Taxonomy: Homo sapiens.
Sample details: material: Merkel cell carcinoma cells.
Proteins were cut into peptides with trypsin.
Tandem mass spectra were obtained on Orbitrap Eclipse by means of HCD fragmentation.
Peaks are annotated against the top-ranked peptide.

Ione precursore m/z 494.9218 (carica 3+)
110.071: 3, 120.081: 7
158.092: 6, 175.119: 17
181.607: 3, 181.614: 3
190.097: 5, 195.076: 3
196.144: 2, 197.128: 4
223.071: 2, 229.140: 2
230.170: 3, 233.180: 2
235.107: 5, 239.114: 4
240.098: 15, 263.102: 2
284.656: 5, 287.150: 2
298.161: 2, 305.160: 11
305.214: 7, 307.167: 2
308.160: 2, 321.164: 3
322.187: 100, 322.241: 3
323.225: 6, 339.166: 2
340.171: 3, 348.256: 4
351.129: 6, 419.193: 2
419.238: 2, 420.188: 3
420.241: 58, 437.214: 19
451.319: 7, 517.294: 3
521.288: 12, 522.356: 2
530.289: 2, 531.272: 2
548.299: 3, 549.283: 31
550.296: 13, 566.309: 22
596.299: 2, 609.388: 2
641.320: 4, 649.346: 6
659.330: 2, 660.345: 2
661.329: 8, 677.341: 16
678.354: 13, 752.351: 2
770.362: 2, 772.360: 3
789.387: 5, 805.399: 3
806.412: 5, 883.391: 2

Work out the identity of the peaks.
y1 +R = 175.119, y2 +F = 322.187, y3 +D = 437.214, y4 +L = 550.296, y5 +Q = 678.354, y6 +Q = 806.412, b1 +[TMTpro]-D = 420.241, b2 +E = 549.283, b3 +Q = 677.341, b4 +Q = 805.399, y1-NH3 = 158.092, y2-NH3 = 305.160, y3-NH3 = 420.188, y5-H2O = 660.345, y5-NH3 = 661.329, y6-NH3 = 789.387, b2-H2O = 531.272, b3-H2O = 659.330, a2 = 521.288, a3 = 649.346, internal-DF-CO = 235.107, internal-DF = 263.102, immonium F = 120.081, tag ion = 305.214

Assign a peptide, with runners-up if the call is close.
* [TMTpro]-DEQQQLDFR	99%

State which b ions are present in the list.
b1, b2, b3 and b4.

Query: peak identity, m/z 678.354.
You are looking at y5 at m/z 678.354, which corresponds to the last 5 residues (QLDFR), charge 1+.